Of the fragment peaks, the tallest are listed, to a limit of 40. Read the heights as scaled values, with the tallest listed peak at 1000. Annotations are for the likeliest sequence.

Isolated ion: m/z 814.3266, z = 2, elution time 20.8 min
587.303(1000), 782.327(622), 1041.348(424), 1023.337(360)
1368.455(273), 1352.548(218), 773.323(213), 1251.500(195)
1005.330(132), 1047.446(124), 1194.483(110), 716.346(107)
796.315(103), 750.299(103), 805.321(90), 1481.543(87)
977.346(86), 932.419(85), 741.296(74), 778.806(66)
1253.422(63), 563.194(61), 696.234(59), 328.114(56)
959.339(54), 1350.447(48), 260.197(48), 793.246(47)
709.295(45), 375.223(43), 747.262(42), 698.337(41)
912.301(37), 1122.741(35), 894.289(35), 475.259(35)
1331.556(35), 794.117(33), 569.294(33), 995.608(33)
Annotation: y2 = 260.197, internal PDD = 328.114, y3 = 375.223, b6-H2O = 563.194, y5-H2O = 569.294, y5 = 587.303, b7 = 696.234, y6-H2O = 698.337, y6 = 716.346, y13-H2O^2+ = 741.296, b8-CH4SO = 747.262, y13^2+ = 750.299, y14^2+ = 778.806, parent-CH4SO^2+ = 782.327, b8-H2O = 793.246, parent-H2O^2+ = 805.321, b9-H2O = 894.289, b9 = 912.301, y8 = 932.419, b10-CH4SO = 977.346, b10-H2O = 1023.337, b10 = 1041.348, y9 = 1047.446, y10 = 1194.483, y11 = 1251.500, b12 = 1253.422, b13-H2O = 1350.447, y12 = 1352.548, b13 = 1368.455, b14 = 1481.543
What it could be:
- AGM(+15.99)TGM(+15.99)DDTEPDDIK 0.99
Modifications: oxidation on M3 and oxidation on M6
Elemental formula: C63H102N16O30S2
Monoisotopic mass: 1626.6389 Da
Explained intensity: 87%
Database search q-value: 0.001
Protein: Uncharacterized protein (NVIE_027300, A0A060HVE3)
Location: 49-63
Measured neutral mass: 1626.639 Da
Order not fixed by the main ion series: D8-T9, P11-D12

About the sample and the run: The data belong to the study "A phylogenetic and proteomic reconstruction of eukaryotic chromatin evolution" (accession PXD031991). Comparative proteomics of histones and chromatin proteins across eukaryotes and archaea, to map histone post-translational modifications and reconstruct chromatin evolution. Histones were acid-extracted from diverse species and analysed by LC-MS/MS; this deposit holds a single run from Acanthamoeba castellanii. Experimental condition: organism: Acanthamoeba castellanii; extract: acid-extracted histones. The peptides result from digestion with trypsin. Fragmentation: CID; instrument: Orbitrap Fusion Lumos.